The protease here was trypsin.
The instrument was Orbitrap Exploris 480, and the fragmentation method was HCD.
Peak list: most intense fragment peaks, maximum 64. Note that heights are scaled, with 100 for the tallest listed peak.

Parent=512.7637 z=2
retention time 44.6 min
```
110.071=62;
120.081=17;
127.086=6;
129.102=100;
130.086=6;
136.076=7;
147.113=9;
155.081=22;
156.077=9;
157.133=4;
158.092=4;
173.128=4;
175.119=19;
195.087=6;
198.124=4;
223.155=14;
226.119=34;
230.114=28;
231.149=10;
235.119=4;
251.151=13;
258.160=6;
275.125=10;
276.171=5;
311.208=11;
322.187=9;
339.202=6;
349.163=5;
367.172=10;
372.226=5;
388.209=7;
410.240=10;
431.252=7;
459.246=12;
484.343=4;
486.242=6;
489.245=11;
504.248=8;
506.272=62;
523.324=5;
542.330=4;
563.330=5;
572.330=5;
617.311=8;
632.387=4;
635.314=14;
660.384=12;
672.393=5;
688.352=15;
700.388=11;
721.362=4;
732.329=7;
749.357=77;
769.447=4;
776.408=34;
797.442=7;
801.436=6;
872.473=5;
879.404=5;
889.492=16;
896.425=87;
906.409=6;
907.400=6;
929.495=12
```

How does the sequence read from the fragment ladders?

The 2+ precursor ion, m/z 512.7637, has neutral mass 1023.513 Da.

The y series goes from the C-terminus, and its starting value is water plus a proton (19.018):
y1 175.119: +156.101 = R
y2 322.187: +147.068 = F
y4 506.272: +184.085 = maybe P + S; order not shown
y5 635.314: +129.042 = E
y6 749.357: +114.043 = N
y7 896.425: +147.068 = F
Last y ion to MH+: 128.10 = K

Combined: KFNE<184.085>FR. These steps give only the mass of each gap.

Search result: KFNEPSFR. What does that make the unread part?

The gap of 184.085 is PS, calculated 184.085.
The peptide's calculated mass is 1023.514 Da.

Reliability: confident, 99%
Peak labels: 175.119 (y1), 322.187 (y2), 506.272 (y4), 635.314 (y5), 749.357 (y6), 896.425 (y7), 276.171 (b2), 158.092 (y1-NH3), 489.245 (y4-NH3), 732.329 (y6-NH3), 879.404 (y7-NH3), 258.160 (b2-H2O), 504.248 (p-NH3²⁺), 120.081 (imm(F))